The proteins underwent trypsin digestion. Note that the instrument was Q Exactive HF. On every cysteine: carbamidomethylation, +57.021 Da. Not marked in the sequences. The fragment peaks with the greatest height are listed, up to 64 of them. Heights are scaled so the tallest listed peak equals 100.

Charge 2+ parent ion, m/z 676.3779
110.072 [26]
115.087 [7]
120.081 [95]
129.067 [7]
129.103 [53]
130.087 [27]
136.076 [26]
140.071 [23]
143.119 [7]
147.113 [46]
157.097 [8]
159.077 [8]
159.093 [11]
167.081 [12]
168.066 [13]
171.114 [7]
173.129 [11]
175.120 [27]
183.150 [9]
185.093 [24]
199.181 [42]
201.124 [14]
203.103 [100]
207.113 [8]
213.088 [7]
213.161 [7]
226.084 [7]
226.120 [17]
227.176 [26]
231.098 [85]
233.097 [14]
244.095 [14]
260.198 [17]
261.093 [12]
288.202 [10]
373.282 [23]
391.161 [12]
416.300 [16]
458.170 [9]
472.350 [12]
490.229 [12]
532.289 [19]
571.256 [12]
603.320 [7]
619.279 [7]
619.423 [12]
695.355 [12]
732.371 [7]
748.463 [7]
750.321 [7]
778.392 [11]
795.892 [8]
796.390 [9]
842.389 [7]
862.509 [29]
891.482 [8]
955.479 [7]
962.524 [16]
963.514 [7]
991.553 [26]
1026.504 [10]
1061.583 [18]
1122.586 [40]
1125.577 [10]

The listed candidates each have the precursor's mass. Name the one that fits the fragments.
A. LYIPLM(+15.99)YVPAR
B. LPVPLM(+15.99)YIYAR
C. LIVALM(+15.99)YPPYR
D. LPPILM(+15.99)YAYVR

C, LIVALM(+15.99)YPPYR. The counts of b and y ions that match are 2 for A, 1 for B, 8 for C and 1 for D.

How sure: confident, 99%
Explained peaks: a(2) 199.181, y(1) 175.120, immonium Y 136.076, b(2) 227.176, y(4) 532.289, y(9)-64 1061.583, y(5) 695.355, y(6)-64 778.392, y(9) 1125.577, y(8) 1026.504, y(6) 842.389, y(7) 955.479